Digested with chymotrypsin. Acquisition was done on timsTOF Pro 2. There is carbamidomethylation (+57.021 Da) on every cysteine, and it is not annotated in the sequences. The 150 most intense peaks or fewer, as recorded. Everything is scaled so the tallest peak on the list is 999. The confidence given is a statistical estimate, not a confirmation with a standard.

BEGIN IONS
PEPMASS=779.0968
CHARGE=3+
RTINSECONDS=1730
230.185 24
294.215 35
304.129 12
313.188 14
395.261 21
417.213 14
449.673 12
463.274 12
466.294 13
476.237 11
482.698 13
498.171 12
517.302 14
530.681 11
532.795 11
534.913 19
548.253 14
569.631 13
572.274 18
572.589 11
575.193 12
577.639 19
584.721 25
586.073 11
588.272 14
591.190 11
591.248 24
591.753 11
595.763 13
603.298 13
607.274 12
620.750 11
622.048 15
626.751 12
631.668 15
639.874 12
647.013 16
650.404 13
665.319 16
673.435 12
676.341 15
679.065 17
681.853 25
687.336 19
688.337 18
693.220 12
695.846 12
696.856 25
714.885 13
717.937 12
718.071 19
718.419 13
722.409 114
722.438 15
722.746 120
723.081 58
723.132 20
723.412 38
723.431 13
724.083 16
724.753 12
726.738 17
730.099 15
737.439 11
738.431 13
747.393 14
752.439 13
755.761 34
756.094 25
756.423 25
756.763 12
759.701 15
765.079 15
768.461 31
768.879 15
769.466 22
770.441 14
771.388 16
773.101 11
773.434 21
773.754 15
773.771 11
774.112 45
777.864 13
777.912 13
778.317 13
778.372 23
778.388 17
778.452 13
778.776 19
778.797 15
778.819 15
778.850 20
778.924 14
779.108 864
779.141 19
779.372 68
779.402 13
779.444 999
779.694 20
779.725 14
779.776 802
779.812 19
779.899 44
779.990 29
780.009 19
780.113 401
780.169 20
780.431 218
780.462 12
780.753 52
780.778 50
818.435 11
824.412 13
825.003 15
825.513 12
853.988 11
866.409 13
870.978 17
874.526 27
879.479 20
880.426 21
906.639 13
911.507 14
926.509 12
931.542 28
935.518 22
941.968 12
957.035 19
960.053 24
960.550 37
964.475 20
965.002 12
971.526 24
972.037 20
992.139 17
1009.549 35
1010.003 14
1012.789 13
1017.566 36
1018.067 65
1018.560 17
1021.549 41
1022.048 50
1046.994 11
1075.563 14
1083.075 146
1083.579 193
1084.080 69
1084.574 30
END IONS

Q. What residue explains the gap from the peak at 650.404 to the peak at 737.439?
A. The residue mass of serine (S) is 87.032, which matches the gap of 87.035.

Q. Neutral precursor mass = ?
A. 2334.269 Da, from (m/z − 1.00728) × 3.

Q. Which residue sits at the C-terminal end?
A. It is phenylalanine (F).

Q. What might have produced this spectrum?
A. AVMDGNVITAKRTAAVSAIATKF
Estimated confidence: secure
Other candidates: n/a

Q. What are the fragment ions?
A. {"650.404": "y6", "737.439": "y7", "717.937": "y14++", "768.461": "y15++", "825.003": "y16++", "874.526": "y17++", "931.542": "y18++", "960.053": "y19++", "1017.566": "y20++", "1083.075": "y21++", "687.336": "b7", "714.885": "b14++", "935.518": "b19++", "1021.549": "b21++", "960.550": "y10-H2O", "926.509": "b19-H2O++", "773.101": "parent-H2O+++", "773.434": "parent-NH3+++", "779.108": "parent+++", "773.771": "parent-NH3+++ iso1", "825.513": "y16++ iso1", "1018.067": "y20++ iso1", "1018.560": "y20++ iso2", "1022.048": "b21++ iso1", "1083.579": "y21++ iso1", "1084.080": "y21++ iso2", "1084.574": "y21++ iso3"}

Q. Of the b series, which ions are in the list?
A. b7, b14, b19 and b21.

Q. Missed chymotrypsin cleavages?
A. Count: 0.